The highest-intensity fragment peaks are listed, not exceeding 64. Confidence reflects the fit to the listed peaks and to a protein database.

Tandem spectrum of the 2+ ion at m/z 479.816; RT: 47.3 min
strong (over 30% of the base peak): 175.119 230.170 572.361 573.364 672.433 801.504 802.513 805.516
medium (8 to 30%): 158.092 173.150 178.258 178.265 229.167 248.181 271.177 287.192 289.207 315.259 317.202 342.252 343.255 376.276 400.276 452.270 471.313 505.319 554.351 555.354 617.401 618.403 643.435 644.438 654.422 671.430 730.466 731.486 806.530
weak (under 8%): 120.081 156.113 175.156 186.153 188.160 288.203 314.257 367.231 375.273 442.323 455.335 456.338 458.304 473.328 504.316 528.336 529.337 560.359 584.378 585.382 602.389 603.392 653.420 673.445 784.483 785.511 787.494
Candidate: [TMT6plex]-GLATVIR (99%)
Formula: C40[13C]4H80N11[15N]O11; Cleavages seen: 6 of 6; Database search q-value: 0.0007; Neutral mass: 957.617 Da; Order not fixed by the main ion series: none
Assignments: 158.092 y1-NH3, 175.119 y1, 230.170 tag ion, 271.177 y2-NH3, 287.192 b1, 288.203 y2, 400.276 b2, 471.313 b3, 554.351 b4-H2O, 572.361 b4, 643.435 a5, 653.420 b5-H2O, 671.430 b5

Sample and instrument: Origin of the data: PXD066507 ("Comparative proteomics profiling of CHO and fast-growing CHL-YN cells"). Sample source (organism): Cricetulus griseus. Sample details: tmt channels: CHO-K1-IgG cells, CHL-YN-IgG cells, lung tissue (triplicates); fraction: 12. Peptides were generated by digestion with trypsin. Mass spectrometer Orbitrap Fusion Lumos, fragmentation HCD.